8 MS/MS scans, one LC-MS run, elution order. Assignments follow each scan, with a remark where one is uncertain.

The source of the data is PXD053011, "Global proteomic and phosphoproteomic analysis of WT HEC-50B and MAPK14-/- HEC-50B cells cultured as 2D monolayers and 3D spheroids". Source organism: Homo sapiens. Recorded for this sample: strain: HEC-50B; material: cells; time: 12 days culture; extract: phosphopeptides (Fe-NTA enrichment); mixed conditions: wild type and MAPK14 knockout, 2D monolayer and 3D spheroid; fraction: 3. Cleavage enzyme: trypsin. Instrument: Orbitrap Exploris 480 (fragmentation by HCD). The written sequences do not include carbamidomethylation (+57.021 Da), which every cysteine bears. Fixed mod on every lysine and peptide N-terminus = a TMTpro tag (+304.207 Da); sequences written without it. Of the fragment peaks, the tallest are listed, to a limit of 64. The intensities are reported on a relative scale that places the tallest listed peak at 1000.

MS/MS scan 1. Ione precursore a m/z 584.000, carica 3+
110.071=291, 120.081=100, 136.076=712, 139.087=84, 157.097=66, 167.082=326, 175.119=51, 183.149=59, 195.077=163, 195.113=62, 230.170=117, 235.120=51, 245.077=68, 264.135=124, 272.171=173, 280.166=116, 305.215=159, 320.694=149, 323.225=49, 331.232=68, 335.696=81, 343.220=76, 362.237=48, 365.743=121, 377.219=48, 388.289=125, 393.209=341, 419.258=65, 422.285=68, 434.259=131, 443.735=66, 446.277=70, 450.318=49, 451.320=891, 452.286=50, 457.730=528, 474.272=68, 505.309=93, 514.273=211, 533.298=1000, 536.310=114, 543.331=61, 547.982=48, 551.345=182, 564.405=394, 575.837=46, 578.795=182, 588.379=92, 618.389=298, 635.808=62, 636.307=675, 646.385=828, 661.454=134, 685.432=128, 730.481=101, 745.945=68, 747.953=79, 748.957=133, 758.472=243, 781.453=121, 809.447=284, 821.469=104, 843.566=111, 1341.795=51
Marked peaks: 451.320 -> y1, 564.405 -> y2, 661.454 -> y3, 331.232 -> y3++, 362.237 -> b1, 419.258 -> b2, 533.298 -> b3, 646.385 -> b4, 809.447 -> b5, 730.481 -> y4-H3PO4, 365.743 -> y4-H3PO4++, 843.566 -> y5-H3PO4, 422.285 -> y5-H3PO4++, 505.309 -> a3, 618.389 -> a4, 781.453 -> a5, 551.345 -> p-H3PO4+++, 136.076 -> Y immonium, 305.215 -> intact tag
Shortlist:
  GGNIYIS[Phospho]PLK: 99%
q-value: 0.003
Protein's organism: Homo sapiens
Observed mass: 1748.978 Da
Termini: one end was not made by the enzyme
Order not shown by the fragments: I6-S7

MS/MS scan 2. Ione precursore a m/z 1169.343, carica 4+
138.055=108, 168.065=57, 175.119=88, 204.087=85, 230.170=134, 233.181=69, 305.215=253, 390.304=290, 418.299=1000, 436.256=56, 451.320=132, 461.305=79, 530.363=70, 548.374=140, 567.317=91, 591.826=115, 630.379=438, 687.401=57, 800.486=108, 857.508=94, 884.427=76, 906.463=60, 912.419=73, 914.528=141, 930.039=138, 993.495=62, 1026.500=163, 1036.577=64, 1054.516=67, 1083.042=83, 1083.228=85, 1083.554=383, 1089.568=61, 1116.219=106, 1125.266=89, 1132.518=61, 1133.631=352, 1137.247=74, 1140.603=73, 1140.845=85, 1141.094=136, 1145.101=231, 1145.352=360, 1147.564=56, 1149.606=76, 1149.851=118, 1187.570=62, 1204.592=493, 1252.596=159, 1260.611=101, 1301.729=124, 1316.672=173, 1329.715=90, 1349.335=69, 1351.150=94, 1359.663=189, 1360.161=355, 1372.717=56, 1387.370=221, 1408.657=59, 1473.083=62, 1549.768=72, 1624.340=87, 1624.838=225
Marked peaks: 175.119 -> y1, 906.463 -> y10, 993.495 -> y11, 1204.592 -> y13, 1408.657 -> y27++, 418.299 -> b1, 630.379 -> b3, 687.401 -> b4, 800.486 -> b5, 857.508 -> b6, 914.528 -> b7, 1329.715 -> b11, 930.039 -> b13++, 1187.570 -> y13-NH3, 1083.042 -> y22-H3PO4++, 1147.564 -> y23-H3PO4++, 1260.611 -> y25-H3PO4++, 1359.663 -> y27-H3PO4++, 1624.340 -> y29-H3PO4++, 1133.631 -> b17-NH3++, 390.304 -> a1, 530.363 -> internal-PK, 305.215 -> intact tag, 1360.161 -> y27-H3PO4++ 13C, 1624.838 -> y29-H3PO4++ 13C
Shortlist:
  LPN[Deamidated]GLGGPNGFPKPTPEEGPPELNRQS[Phospho]PNSSSAAASVASR: 90%
Protein's organism: Homo sapiens
Observed mass: 4673.343 Da
Order not shown by the fragments: P2-N3, P8-F11, P12-K13, P14-S27, P28-N29, S31-S39

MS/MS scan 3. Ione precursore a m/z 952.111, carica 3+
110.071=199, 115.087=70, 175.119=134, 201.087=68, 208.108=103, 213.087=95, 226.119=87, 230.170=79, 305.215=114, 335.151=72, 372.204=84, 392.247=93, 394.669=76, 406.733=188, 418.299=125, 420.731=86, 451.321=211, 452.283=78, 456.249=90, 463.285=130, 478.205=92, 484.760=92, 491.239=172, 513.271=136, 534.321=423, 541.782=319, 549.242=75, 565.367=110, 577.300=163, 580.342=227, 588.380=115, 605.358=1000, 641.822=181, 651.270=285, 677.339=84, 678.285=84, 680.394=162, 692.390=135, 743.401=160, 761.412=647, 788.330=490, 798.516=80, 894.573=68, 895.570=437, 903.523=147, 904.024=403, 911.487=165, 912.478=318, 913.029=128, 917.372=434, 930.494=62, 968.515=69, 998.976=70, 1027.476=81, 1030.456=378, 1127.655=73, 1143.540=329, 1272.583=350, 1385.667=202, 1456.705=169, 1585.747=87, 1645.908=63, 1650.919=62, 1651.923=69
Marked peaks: 175.119 -> y1, 335.151 -> y2, 491.239 -> y4, 651.270 -> y5, 788.330 -> y6, 394.669 -> y6++, 917.372 -> y7, 1030.456 -> y8, 1143.540 -> y9, 1272.583 -> y10, 1385.667 -> y11, 1456.705 -> y12, 1585.747 -> y13, 392.247 -> b1, 463.285 -> b2, 534.321 -> b3, 605.358 -> b4, 692.390 -> b5, 1027.476 -> b8, 761.412 -> b6-H3PO4, 201.087 -> internal-AE, 226.119 -> internal-PAG, 110.071 -> H immonium, 305.215 -> intact tag
Shortlist:
  SAAASS[Phospho]PAGGGAEALELLEHCGVCR: 99%
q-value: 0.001
Protein's organism: Homo sapiens
Observed mass: 2853.311 Da
Termini: one end was not made by the enzyme
Order not shown by the fragments: S6-A8, G9-A12, G22-V23

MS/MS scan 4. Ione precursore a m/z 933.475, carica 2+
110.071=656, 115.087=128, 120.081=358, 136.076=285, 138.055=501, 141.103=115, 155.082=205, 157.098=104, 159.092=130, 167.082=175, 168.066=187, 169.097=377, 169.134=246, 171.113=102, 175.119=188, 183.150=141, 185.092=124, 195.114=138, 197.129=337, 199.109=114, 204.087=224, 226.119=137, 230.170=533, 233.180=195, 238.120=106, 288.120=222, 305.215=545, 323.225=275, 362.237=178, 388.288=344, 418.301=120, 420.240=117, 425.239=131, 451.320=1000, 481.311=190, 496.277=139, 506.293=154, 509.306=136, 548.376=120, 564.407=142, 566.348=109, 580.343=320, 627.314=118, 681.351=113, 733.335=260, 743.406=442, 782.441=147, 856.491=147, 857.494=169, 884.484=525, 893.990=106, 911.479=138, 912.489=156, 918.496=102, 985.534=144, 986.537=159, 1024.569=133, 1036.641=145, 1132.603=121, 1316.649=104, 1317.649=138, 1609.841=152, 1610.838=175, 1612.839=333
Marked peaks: 451.320 -> y1, 566.348 -> y2, 362.237 -> b1, 509.306 -> b2, 580.343 -> b3, 743.406 -> b4, 856.491 -> b5, 985.534 -> b6, 1132.603 -> b7, 782.441 -> y4-H3PO4, 911.479 -> y5-H3PO4, 1024.569 -> y6-H3PO4, 1316.649 -> b9-H3PO4, 481.311 -> a2, 120.081 -> F immonium, 136.076 -> Y immonium, 305.215 -> intact tag, 857.494 -> b5 13C, 912.489 -> y5-H3PO4 13C, 986.537 -> b6 13C, 1317.649 -> b9-H3PO4 13C
Shortlist:
  GFAYIEFS[Phospho]DK picked at isotope +1: 99%
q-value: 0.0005
Observed mass: 1864.935 Da (M+1 peak)
Order not shown by the fragments: none

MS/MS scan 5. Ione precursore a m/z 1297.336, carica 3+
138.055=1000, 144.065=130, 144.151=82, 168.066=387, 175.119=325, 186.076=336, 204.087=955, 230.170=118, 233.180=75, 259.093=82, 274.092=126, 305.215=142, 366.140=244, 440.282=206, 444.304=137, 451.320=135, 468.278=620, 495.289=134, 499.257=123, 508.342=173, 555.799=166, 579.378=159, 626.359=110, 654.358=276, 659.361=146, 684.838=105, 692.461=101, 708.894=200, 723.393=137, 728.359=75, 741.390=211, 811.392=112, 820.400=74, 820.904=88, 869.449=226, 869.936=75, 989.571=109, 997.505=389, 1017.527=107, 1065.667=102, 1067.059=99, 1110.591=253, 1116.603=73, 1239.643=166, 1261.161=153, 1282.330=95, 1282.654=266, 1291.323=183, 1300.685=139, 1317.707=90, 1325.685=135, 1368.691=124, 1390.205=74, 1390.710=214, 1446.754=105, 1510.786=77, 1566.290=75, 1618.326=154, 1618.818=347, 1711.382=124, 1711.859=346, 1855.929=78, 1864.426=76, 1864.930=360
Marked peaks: 175.119 -> y1, 444.304 -> y3, 989.571 -> y8, 495.289 -> y8++, 1317.707 -> y12, 659.361 -> y12++, 708.894 -> y13++, 1017.527 -> y19++, 1067.059 -> y20++, 1116.603 -> y21++, 1261.161 -> y24++, 1325.685 -> y25++, 1390.205 -> y26++, 1446.754 -> y27++, 1510.786 -> y28++, 1618.326 -> y30++, 1711.382 -> y31++, 468.278 -> b1, 654.358 -> b2, 741.390 -> b3, 869.449 -> b4, 997.505 -> b5, 1110.591 -> b6, 1239.643 -> b7, 1368.691 -> b8, 1855.929 -> b13, 1300.685 -> y12-NH3, 1566.290 -> y29-NH3++, 440.282 -> a1, 626.359 -> a2, 1291.323 -> p-NH3+++, 259.093 -> internal-EE, 305.215 -> intact tag, 1390.710 -> y26++ 13C, 1618.818 -> y30++ 13C
Shortlist:
  YWSQQIEESTTVVTTQSAEVGAAETTLTELRR picked at isotope +1: 99%
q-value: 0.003
Protein's organism: Homo sapiens
Observed mass: 3888.986 Da (M+1 peak)
Order not shown by the fragments: S9-T11, T14-E19, G21-E24, T25-E29, L30-R31

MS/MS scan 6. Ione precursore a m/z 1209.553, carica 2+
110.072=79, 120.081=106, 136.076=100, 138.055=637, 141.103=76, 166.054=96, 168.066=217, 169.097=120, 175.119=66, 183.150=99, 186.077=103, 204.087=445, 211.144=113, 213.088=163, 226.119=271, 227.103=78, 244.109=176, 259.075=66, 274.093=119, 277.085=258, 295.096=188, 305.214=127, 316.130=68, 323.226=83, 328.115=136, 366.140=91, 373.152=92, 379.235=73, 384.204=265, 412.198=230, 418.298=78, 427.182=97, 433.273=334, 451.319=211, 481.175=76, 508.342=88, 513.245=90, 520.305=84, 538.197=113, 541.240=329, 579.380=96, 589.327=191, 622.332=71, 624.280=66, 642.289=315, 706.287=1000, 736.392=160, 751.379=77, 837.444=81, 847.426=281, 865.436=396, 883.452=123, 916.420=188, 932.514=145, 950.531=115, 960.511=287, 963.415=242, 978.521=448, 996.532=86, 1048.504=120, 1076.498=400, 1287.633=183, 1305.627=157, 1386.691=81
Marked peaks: 166.054 -> y1, 295.096 -> y2, 481.175 -> y3, 538.197 -> y4, 706.287 -> y6, 916.420 -> y8, 433.273 -> b1, 520.305 -> b2, 963.415 -> b5, 1076.498 -> b6, 277.085 -> y2-H2O, 642.289 -> y6-CH4SO, 589.327 -> b3-H3PO4, 736.392 -> b4-H3PO4, 865.436 -> b5-H3PO4, 978.521 -> b6-H3PO4, 1305.627 -> b9-H3PO4, 1048.504 -> a6, 226.119 -> internal-PAG, 328.115 -> internal-PDD, 373.152 -> internal-GWE, 379.235 -> internal-PLPA, 412.198 -> internal-PAGW, 427.182 -> internal-PDDV, 541.240 -> internal-PAGWE, 622.332 -> internal-PLPAGW, 120.081 -> F immonium, 305.214 -> intact tag
Shortlist:
  QSS[Phospho]FEIPDDVPLPAGWEM[Oxidation]: 98%
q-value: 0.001
Protein's organism: Homo sapiens
Observed mass: 2417.091 Da
Termini: one end was not made by the enzyme
Order not shown by the fragments: S3-E5, P7-V10, P11-L12, P13-A14

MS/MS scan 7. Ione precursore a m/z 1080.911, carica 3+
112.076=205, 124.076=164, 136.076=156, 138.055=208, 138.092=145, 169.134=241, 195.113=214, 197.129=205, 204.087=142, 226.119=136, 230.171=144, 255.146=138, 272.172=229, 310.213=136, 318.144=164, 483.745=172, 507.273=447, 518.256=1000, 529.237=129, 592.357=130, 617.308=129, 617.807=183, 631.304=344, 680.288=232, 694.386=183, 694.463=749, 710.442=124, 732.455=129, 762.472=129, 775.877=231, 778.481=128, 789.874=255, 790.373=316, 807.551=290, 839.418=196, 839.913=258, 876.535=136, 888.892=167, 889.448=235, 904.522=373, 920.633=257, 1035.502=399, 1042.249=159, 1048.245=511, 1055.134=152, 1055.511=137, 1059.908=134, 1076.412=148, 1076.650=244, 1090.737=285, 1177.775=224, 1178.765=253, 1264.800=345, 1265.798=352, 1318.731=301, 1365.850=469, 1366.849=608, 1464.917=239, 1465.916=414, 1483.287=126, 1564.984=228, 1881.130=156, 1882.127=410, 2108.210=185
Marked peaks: 272.172 -> y2, 694.463 -> y6, 807.551 -> y7, 920.633 -> y8, 1090.737 -> y10, 1177.775 -> y11, 1264.800 -> y12, 1365.850 -> y13, 1464.917 -> y14, 1881.130 -> y18, 507.273 -> b2, 483.745 -> b6++, 680.288 -> b9++, 255.146 -> y2-NH3, 1035.502 -> b7-H3PO4, 518.256 -> b7-H3PO4++, 631.304 -> b9-H3PO4++, 789.874 -> b12-H3PO4++, 169.134 -> internal-PV-CO, 197.129 -> internal-PV, 310.213 -> internal-LPV, 318.144 -> internal-PGY, 136.076 -> Y immonium, 790.373 -> b12-H3PO4++ 13C, 1265.798 -> y12 13C, 1366.849 -> y13 13C, 1465.916 -> y14 13C, 1882.127 -> y18 13C
Shortlist:
  SDSRSES[Phospho]PEPGYVVTSSGLLLPVLLPR picked at isotope +1: 90%
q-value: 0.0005
Protein's organism: Homo sapiens
Observed mass: 3239.711 Da (M+1 peak)
Order not shown by the fragments: S1-D2, S3-E6, S7-E9, P10-V13, G18-L19, P22-L25, P26-R27

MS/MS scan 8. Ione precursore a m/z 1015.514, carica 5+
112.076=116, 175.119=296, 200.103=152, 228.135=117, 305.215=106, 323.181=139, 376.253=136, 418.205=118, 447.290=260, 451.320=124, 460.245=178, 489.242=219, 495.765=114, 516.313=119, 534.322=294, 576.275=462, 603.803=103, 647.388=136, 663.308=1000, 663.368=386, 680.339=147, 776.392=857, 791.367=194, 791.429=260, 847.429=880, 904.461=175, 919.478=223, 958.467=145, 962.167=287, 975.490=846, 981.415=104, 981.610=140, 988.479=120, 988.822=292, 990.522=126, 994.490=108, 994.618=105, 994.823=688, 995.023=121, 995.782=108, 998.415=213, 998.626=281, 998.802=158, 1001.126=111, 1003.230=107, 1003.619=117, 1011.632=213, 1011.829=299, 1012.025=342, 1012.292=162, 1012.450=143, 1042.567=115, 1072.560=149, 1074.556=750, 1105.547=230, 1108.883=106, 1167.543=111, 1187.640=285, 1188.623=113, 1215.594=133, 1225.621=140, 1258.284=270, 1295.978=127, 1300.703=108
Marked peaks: 175.119 -> y1, 418.205 -> y3, 489.242 -> y4, 576.275 -> y5, 663.308 -> y6, 776.392 -> y7, 847.429 -> y8, 975.490 -> y9, 1074.556 -> y10, 1187.640 -> y11, 376.253 -> b1, 447.290 -> b2, 534.322 -> b3, 663.368 -> b4, 791.429 -> b5, 919.478 -> b6, 990.522 -> b7, 1105.547 -> b8, 1167.543 -> b17++, 994.823 -> b20+++, 1215.594 -> b26+++, 1258.284 -> b27+++, 1295.978 -> b28+++, 958.467 -> y9-NH3, 516.313 -> b3-H2O, 200.103 -> internal-QA, 228.135 -> internal-VQ, 305.215 -> intact tag
Shortlist:
  AASEQQADTSGGDS[Phospho]PKDESKPPFSYAQLIVQAISSAQDR picked at isotope +1: 70%
  AASEQQADTS[Phospho]GGDSPKDESKPPFSYAQLIVQAISSAQDR picked at isotope +1: 15%
  AASEQQADTSGGDSPKDESKPPFS[Phospho]YAQLIVQAISSAQDR picked at isotope +1: 5%
Positional isomers that this scan does not fully resolve.
Protein's organism: Homo sapiens
Observed mass: 5072.534 Da (M+1 peak)